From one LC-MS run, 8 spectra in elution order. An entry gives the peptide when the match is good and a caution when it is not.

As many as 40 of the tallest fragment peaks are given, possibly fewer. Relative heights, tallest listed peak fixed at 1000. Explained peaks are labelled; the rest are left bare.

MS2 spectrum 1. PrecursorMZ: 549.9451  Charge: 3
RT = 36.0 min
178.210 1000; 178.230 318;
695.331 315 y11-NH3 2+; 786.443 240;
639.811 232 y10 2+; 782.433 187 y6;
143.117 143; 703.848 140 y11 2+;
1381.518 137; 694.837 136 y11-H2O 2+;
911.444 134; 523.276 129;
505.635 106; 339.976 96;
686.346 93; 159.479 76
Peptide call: AGIQTEEHPNPGK(gg)R [60%]

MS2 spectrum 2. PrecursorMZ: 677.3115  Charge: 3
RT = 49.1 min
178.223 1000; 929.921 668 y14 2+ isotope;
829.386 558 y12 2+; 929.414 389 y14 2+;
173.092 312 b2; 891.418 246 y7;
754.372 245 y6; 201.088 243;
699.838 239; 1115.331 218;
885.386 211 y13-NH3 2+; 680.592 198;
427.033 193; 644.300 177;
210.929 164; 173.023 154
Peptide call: ATAEEMTK(gg)YHSDEYIK [90%]
Calculated monoisotopic mass: 2028.9099 Da | Cleavages seen: 4 of 15

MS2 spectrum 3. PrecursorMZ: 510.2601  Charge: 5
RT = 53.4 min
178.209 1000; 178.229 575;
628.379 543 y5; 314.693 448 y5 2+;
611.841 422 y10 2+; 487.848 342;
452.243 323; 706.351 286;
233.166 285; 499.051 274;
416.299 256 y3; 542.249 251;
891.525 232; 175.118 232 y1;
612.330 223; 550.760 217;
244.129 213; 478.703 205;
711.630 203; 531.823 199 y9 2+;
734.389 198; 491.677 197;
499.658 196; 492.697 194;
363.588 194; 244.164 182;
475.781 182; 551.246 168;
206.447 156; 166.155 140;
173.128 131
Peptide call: HYLGHTDC(cam)VK(gg)C(cam)LAIHPDKIR [90%]
Calculated monoisotopic mass: 2546.2635 Da | Cleavages seen: 5 of 19

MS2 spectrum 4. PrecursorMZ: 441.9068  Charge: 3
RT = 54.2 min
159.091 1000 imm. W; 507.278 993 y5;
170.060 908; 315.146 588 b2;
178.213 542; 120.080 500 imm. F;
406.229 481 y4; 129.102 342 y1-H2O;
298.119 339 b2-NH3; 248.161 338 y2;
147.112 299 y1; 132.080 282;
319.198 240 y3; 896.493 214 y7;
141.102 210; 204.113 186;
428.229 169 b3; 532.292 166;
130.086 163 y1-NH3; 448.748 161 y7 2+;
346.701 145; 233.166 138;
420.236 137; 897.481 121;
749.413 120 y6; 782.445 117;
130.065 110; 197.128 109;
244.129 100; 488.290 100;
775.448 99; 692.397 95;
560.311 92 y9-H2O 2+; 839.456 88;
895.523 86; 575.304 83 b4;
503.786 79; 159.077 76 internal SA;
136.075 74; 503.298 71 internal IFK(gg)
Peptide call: WQIFK(gg)TSATK [99%]
Calculated monoisotopic mass: 1322.6983 Da | Cleavages seen: 8 of 9

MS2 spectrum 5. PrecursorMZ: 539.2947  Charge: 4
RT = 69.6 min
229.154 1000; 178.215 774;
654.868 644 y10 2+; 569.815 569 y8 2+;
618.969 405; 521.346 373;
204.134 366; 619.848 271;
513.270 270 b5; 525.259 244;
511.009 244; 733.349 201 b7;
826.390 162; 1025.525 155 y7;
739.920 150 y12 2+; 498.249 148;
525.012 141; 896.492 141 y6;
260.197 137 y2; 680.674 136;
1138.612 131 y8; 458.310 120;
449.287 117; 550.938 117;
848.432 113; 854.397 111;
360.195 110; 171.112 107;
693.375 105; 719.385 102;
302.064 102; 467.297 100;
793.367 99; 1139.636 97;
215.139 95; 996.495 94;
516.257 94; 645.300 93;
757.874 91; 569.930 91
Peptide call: IQAAEYGLAVLEEK(gg)HQLK [90%]
Calculated monoisotopic mass: 2153.1481 Da | Cleavages seen: 8 of 17

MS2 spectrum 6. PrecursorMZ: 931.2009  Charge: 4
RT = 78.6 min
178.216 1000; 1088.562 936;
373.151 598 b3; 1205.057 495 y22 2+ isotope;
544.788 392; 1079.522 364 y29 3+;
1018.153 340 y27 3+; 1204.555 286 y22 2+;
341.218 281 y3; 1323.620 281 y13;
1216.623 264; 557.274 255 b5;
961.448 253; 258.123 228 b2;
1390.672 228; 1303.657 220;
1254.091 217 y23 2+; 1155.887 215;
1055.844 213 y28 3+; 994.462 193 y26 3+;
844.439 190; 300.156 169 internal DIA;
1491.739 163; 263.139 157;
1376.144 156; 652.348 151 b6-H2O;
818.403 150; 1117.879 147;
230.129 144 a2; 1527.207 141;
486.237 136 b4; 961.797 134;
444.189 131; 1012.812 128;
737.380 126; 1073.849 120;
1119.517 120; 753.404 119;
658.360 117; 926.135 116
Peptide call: AWDIAIATMK(gg)VGEVC(cam)HITC(cam)KPEYAYGSAGSPPK [90%]
Calculated monoisotopic mass: 3720.7739 Da | Cleavages seen: 10 of 32

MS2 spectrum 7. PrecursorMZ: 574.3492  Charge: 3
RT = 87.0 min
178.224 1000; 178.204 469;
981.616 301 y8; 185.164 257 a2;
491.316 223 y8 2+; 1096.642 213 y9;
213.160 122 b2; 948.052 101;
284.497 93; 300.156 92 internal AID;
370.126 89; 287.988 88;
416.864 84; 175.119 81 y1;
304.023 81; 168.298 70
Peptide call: VIAIDIDPVK(gg)IALAR [90%]
Calculated monoisotopic mass: 1720.0247 Da | Cleavages seen: 4 of 14

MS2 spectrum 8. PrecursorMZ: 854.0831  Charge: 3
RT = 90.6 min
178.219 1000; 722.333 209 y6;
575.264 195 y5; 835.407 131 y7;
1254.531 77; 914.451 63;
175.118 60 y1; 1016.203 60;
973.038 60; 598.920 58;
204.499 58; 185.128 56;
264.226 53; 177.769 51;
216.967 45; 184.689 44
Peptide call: FGIQAQM(ox)VTTDFQK(gg)IFPMGDR [60%]

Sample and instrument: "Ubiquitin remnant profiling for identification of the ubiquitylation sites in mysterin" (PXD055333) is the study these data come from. The sample originates from Homo sapiens. Conditions of this sample: strain: HEK293T; material: cells; genotype: mysterin wild type overexpression; extract: K-ε-GG ubiquitin remnant peptide enrichment. Proteins were subjected to digestion with trypsin. The spectra come from Orbitrap Fusion Lumos, and fragmentation was by HCD.